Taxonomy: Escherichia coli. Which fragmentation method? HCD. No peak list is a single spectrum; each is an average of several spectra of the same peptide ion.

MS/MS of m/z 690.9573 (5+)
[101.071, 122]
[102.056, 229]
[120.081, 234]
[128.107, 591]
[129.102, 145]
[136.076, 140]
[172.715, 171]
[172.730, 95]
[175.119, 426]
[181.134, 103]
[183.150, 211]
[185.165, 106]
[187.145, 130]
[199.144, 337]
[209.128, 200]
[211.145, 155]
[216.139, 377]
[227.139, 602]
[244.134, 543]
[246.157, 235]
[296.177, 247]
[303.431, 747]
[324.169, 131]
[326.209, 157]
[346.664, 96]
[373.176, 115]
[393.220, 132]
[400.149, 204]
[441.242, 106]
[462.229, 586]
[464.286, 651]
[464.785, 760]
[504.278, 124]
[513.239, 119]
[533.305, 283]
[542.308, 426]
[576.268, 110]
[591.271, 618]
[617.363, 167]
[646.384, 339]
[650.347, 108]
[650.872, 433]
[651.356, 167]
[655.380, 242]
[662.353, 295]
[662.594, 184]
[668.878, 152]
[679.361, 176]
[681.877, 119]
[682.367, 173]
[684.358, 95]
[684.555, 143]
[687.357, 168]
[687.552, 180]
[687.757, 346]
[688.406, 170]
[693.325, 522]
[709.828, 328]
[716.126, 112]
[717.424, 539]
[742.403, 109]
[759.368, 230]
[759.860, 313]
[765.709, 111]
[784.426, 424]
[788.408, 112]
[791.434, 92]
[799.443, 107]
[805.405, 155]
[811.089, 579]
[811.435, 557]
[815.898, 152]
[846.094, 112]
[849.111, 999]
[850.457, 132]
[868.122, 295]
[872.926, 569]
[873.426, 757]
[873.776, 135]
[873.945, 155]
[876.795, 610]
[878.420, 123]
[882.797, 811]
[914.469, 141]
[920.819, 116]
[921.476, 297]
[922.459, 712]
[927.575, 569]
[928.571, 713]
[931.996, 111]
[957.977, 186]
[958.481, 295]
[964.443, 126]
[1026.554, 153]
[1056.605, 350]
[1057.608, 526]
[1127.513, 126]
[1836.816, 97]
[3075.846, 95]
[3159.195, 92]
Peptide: RTVNALEIELQAQHNLRDSLENTLTESEAR
Estimated confidence: probable, 90%
Competing matches: none
Calculated monoisotopic mass: 3449.7499 Da; Matched intensity: 27%; Backbone bonds with an ion: 12 of 29
Marked peaks:
y1 +R: 175.119
y2 +A: 246.157
y4 +SE: 462.229
y5 +E: 591.271
y6^2 +T: 346.664
y7 +L: 805.405
b5: 542.308
b6 +L: 655.380
b7 +E: 784.426
b9 +IE: 1026.554
b21^3: 811.089
b22^3 +N: 849.111
b23^3 +T: 882.797
b15-H2O^2: 850.457
precursor-H2O^5: 687.357
precursor-NH3^5: 687.552
internal LQAQ: 441.242
immonium Q: 101.071
immonium E: 102.056
precursor-NH3^5 iso1: 687.757
b21^3 iso1: 811.435